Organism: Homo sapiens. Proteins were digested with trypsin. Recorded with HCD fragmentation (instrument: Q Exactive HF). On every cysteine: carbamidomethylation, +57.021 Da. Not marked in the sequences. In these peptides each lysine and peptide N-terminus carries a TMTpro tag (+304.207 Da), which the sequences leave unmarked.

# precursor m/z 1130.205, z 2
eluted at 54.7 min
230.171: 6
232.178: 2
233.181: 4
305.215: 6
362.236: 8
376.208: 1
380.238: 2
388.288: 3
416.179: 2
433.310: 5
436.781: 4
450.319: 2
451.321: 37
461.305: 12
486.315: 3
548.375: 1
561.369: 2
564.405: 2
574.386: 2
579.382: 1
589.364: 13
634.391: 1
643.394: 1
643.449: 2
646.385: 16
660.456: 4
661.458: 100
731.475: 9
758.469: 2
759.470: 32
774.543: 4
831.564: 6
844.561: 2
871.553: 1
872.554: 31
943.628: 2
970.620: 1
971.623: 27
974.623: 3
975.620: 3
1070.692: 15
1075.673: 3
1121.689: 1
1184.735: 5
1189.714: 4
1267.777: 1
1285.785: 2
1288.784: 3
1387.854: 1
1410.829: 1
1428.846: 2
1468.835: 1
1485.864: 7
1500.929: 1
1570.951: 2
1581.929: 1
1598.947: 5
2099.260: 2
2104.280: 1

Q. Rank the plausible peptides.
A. GVQGIIVVNTE[+14.0157]GIPIK [strong, 90%]

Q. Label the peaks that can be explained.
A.
451.32,y1+
564.41,y2+
661.46,y3+
774.54,y4+
831.56,y5+
974.62,y6+
1075.67,y7+
1189.71,y8+
1288.78,y9+
1387.85,y10+
1500.93,y11+
362.24,b1+
461.31,b2+
589.36,b3+
646.39,b4+
759.47,b5+
872.55,b6+
971.62,b7+
1070.69,b8+
1184.74,b9+
1285.79,b10+
1428.85,b11+
1485.86,b12+
1598.95,b13+
643.45,y3-H2O+
1267.78,b10-H2O+
1410.83,b11-H2O+
1468.84,b12-NH3+
1581.93,b13-NH3+
433.31,a2+
561.37,a3+
731.48,a5+
844.56,a6+
943.63,a7+
1570.95,a13+
1121.69,precursor-NH3++
416.18,internal NTE[+14.0157]G
305.22,tag ion
975.62,y6+ 13C

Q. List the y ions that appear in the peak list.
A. y1, y2, y3, y4, y5, y6, y7, y8, y9, y10 and y11.

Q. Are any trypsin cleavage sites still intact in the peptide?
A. No site was missed.

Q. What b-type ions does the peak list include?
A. b1, b2, b3, b4, b5, b6, b7, b8, b9, b10, b11, b12 and b13.

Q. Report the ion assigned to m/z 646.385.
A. m/z 646.385 is due to b4+, that is, the first 4 residues (GVQG), charge 1+.